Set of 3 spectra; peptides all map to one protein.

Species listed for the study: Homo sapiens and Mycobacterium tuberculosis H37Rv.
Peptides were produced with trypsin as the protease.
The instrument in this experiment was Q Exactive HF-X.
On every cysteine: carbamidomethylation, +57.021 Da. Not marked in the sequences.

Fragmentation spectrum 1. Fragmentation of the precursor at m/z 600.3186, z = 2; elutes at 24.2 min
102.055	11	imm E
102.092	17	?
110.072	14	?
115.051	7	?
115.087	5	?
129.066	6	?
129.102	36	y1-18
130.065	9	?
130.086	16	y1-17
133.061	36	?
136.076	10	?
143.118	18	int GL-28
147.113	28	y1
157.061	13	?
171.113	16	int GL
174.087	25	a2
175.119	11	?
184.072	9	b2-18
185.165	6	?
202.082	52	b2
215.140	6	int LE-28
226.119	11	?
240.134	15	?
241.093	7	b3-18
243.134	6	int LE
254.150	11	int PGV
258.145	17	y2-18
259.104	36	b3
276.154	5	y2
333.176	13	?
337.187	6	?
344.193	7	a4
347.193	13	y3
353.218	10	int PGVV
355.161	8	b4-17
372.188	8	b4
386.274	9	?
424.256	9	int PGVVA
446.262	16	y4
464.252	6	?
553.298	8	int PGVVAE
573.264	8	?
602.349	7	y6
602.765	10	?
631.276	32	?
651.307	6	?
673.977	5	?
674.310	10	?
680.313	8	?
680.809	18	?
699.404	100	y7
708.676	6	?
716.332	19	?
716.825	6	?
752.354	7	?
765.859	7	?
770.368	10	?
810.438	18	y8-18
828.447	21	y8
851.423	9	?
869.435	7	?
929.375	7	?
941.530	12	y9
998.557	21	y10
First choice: NSGLEPGVVAEK - almost certain

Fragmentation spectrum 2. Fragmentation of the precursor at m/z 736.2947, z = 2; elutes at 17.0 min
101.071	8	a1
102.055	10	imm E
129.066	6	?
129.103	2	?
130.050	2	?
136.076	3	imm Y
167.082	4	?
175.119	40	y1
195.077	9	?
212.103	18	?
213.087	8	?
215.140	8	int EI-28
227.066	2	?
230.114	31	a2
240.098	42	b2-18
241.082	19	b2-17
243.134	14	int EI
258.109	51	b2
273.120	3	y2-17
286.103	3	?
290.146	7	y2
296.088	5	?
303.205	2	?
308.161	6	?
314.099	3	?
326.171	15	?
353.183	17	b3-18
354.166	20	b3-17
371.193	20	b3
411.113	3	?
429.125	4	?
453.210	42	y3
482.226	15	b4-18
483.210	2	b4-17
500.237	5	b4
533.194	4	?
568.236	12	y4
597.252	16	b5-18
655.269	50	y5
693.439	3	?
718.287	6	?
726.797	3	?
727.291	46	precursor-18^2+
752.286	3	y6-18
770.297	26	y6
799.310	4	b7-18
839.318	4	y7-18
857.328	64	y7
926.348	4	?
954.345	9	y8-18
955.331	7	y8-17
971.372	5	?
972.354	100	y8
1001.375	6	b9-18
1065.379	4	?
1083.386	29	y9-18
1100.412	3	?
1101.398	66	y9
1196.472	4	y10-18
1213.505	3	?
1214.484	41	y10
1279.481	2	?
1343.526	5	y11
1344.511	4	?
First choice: QEIEN[+0.9840]SDSDYDR - almost certain

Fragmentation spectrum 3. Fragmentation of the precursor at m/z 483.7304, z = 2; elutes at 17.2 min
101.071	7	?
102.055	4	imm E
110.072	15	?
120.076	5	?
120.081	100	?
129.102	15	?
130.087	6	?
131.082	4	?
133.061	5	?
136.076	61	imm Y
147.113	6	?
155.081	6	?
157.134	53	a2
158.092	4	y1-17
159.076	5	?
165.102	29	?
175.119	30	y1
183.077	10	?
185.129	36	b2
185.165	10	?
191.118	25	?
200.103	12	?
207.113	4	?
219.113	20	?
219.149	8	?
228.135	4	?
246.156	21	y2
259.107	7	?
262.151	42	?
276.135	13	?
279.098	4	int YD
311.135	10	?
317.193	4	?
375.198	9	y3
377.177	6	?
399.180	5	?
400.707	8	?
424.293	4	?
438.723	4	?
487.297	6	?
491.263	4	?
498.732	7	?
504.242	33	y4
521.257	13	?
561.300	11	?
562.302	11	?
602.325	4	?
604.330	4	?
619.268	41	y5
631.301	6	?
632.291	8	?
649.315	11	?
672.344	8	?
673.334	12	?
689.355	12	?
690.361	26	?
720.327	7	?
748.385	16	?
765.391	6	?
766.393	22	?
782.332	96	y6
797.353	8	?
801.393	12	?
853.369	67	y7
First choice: IAYDEEAR - almost certain

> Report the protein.
Chaperonin GroEL 2 (groEL2, P9WPE7, Mycobacterium tuberculosis).

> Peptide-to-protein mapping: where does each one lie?
IAYDEEAR (5-12), QEIENSDSDYDR (349-360), NSGLEPGVVAEK (454-465).

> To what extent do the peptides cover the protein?
covered=32; length=540 residues; coverage=6%